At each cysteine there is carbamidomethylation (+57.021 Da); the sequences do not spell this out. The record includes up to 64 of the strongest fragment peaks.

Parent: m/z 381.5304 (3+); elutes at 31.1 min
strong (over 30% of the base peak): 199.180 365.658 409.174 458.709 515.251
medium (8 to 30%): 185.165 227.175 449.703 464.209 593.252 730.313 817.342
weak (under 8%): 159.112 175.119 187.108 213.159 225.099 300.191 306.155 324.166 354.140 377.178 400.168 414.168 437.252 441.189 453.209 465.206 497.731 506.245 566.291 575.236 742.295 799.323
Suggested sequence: LLVSHESSDR [near certain]
Matched intensity: 98%
Protein match: Pre-mRNA-splicing factor sap61 (sap61, O59706)
Position in protein: 58-67
Species: Schizosaccharomyces pombe
Observed mass: 1141.569 Da
Residues the ladder does not order: S8-D9
Peak assignments: 159.112 internal-VS-CO, 175.119 y1, 185.165 internal-LV-CO, 187.108 internal-VS, 199.180 a2, 213.159 internal-LV, 225.099 internal-SH, 227.175 b2, 300.191 internal-LVS, 306.155 internal-VSH-H2O, 324.166 internal-VSH, 354.140 internal-SHE, 365.658 y6++, 377.178 y3, 400.168 y7-H2O++, 409.174 y7++, 437.252 internal-LVSH, 449.703 y8-H2O++, 453.209 internal-VSHE, 458.709 y8++, 464.209 y4, 506.245 y9-H2O++, 515.251 y9++, 575.236 y5-H2O, 593.252 y5, 730.313 y6, 817.342 y7

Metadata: The sample derives from Schizosaccharomyces pombe. Conditions of this sample: strain: h- cwf28-TAP::KanMX4; genotype: Cwf28 C-terminally TAP-tagged; material: tandem affinity purification eluate from cells; treatment: bait: Cwf28-TAP; medium: YE + 5S, 32 °C; extract: tandem affinity purification, tryptic digest. Digestion protease: trypsin. Fragmentation by HCD; spectra measured on LTQ Orbitrap Elite.